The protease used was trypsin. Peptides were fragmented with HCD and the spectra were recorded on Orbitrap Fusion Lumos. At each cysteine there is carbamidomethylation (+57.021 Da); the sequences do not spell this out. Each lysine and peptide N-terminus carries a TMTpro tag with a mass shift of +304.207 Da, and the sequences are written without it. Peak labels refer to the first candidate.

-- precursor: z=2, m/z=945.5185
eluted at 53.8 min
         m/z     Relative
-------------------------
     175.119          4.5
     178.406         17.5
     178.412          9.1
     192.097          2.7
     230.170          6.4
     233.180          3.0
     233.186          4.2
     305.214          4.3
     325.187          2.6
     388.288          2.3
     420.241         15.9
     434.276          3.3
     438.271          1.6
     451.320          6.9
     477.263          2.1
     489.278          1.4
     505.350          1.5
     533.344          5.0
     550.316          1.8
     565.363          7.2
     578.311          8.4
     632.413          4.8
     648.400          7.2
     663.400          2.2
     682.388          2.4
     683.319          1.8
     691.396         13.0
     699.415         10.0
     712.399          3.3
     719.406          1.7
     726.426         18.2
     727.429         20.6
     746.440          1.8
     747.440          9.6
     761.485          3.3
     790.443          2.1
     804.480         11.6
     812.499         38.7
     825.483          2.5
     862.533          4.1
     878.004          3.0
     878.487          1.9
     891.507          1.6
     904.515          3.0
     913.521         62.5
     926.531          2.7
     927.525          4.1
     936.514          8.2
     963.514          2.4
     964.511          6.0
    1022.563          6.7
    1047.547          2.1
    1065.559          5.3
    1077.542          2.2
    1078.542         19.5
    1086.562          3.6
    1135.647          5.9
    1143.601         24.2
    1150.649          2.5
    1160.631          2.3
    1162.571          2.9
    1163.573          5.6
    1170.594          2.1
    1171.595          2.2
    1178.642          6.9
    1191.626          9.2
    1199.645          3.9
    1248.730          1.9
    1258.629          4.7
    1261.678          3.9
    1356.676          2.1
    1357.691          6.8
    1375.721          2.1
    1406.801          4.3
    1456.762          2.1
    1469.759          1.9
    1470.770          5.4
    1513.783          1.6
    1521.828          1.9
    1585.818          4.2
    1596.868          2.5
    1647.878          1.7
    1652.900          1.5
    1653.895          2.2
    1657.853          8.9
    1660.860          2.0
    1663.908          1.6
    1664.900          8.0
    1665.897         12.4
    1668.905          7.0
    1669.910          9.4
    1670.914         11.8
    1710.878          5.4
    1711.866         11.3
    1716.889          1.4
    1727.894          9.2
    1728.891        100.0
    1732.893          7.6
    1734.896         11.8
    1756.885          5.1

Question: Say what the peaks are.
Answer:
ion	m/z
y1	451.320
y2	565.363
y3	712.399
y4	825.483
y5	926.531
y6	1086.562
y7	1199.645
b1	420.241
b2	477.263
b3	578.311
b4	691.396
b5	804.480
b6	964.511
b7	1065.559
b8	1178.642
y3-CH4SO	648.400
y4-CH4SO	761.485
y5-CH4SO	862.533
y6-CH4SO	1022.563
y7-CH4SO	1135.647
y8-CH4SO	1248.730
y10-CH4SO	1406.801
b7-H2O	1047.547
b8-H2O	1160.631
b9-CH4SO	1261.678
b10-CH4SO	1375.721
a3	550.316
a4	663.400
a8	1150.649
precursor-CH4SO++	913.521
precursor-H2O++	936.514
cleaved tag	305.214

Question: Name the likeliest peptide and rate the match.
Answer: DGTILCTLM[Oxidation]NK (99%)

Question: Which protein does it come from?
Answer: Calponin-2 (CNN2, Q99439), residues 56 to 66.